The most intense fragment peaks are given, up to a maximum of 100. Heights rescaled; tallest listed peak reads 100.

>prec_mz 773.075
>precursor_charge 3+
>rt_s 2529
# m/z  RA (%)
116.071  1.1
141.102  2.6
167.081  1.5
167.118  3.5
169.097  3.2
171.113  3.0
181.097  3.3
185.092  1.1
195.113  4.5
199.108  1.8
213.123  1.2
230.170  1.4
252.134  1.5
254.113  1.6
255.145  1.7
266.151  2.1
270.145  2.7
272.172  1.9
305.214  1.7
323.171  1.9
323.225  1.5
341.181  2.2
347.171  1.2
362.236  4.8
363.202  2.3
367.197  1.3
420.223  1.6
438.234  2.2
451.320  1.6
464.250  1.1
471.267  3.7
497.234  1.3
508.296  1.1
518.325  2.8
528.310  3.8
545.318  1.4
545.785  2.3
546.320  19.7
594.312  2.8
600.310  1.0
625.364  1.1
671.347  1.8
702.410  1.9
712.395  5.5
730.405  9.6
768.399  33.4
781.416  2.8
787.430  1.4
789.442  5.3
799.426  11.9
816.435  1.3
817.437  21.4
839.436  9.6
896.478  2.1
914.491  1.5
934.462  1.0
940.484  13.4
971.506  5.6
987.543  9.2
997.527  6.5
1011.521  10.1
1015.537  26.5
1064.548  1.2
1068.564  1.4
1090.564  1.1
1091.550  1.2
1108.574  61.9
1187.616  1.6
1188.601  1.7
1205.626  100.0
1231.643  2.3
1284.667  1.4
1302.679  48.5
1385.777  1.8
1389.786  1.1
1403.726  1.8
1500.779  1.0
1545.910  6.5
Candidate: (tmtpro)-GPSPSSPTPPPATAPAEQAPR, very high, 99%
Modifications: a TMTpro tag on the N-terminus
Elemental formula: C95[13C]7H162N26[15N]2O33
Explained intensity: 92%
Backbone bonds with an ion: 16 of 20
Protein: Glucocorticoid-induced transcript 1 protein (Glcci1, A0A0G2JU60)
Taxon: Rattus norvegicus
Explained peaks: 1205.626 [y12] | 1108.574 [y11] | 1302.679 [y13] | 768.399 [y7] | 1015.537 [b8] | 817.437 [b6] | 546.320 [b3] | 940.484 [y9] | 799.426 [b6-H2O] | 1011.521 [y10] | 730.405 [b5] | 839.436 [y8] | 987.543 [a8] | 997.527 [b8-H2O] | 712.395 [b5-H2O] | 789.442 [a6] | 362.236 [b1] | 195.113 [internal PP] | 528.310 [b3-H2O] | 471.267 [y4] | 167.118 [internal PP-CO] | 181.097 [internal PT-H2O] | 169.097 [internal PA] | 171.113 [internal PT-CO] | 518.325 [a3] | 594.312 [y12-H2O(2+)] | 270.145 [internal PAT] | 141.102 [internal PA-CO] | 363.202 [internal PPPA] | 545.785 [y11-H2O(2+)] | 438.234 [internal PPATA] | 341.181 [internal PATA] | 896.478 [b7-H2O] | 266.151 [internal PPA] | 272.172 [y2] | 702.410 [a5] | 671.347 [y6] | 199.108 [internal PT] | 1403.726 [y14] | 1188.601 [y12-NH3] | 305.214 [intact tag] | 255.145 [y2-NH3] | 420.223 [y8(2+)] | 1187.616 [y12-H2O] | 167.081 [internal PS-H2O] | 252.134 [internal PAT-H2O] | 914.491 [b7] | 1284.667 [y13-H2O] | 497.234 [internal PAEQA] | 367.197 [internal PPAT] | 1091.550 [y11-NH3] | 185.092 [internal PS] | 625.364 [b4-H2O] | 1090.564 [y11-H2O] | 464.250 [internal PPPAT] | 1500.779 [y15] | 600.310 [y5]

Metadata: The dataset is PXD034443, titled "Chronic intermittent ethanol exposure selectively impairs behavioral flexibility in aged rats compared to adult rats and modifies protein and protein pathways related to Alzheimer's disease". The sample analysed here came from Rattus norvegicus. Experimental condition: material: hippocampus; time: aged (70 weeks old at start); tmt mix: ethanol gavage and water gavage rats; fraction: 16. Digestion: trypsin. Acquisition instrument: Q Exactive HF.